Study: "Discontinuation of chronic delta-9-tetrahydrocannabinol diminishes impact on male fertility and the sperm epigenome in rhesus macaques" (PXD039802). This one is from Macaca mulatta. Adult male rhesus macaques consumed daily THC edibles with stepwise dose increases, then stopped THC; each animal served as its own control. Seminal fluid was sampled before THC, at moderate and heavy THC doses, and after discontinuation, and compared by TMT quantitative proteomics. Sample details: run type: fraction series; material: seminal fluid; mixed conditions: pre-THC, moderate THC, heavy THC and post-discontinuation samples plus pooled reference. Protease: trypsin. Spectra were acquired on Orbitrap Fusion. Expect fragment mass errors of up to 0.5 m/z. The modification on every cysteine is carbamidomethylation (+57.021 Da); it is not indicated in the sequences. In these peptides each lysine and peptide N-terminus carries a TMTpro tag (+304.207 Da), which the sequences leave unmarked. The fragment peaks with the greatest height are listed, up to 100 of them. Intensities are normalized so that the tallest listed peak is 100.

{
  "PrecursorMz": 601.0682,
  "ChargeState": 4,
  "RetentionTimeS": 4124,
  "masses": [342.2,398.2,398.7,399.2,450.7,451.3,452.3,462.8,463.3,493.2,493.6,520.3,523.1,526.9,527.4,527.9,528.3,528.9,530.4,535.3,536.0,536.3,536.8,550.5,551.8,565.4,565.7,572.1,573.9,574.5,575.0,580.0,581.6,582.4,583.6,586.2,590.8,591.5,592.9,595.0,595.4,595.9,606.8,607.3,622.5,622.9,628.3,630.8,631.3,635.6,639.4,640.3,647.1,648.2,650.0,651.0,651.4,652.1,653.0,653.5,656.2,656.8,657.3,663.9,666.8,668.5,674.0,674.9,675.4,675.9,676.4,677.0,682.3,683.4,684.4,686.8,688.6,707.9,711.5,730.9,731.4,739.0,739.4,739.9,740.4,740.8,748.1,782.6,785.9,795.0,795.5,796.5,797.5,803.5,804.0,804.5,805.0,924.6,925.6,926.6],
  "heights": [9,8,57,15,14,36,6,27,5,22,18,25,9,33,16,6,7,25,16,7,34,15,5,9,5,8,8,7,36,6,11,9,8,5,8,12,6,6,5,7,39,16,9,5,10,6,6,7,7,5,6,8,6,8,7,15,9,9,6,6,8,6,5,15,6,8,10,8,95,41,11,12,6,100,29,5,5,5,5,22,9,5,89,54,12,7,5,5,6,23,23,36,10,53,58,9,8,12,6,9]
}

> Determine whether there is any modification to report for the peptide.
No, nothing to report.

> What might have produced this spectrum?
* SQYLQQCPFEEHVK: very strong, 99%

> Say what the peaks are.
451.3 -> y1, 452.3 -> y1 M+1, 520.3 -> b2, 550.5 -> y2, 573.9 -> y11+++, 595.4 -> y7++, 606.8 -> b7++, 675.4 -> y8++, 683.4 -> b3, 684.4 -> b3 M+1, 739.4 -> y9++, 796.5 -> b4, 797.5 -> b4 M+1, 803.5 -> y10++, 924.6 -> b5, 925.6 -> b5 M+1, 926.6 -> b12++

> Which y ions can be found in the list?
y1, y2, y7, y8, y9, y10 and y11.

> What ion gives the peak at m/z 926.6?
At m/z 926.6 the ion is b12++, which denotes the first 12 residues (SQYLQQCPFEEH), charge 2+.

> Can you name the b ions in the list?
b2, b3, b4, b5, b7 and b12.

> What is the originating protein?
Albumin (ALB, Q28522), residues 44 to 57; the same sequence is also encoded elsewhere (other genes: 1).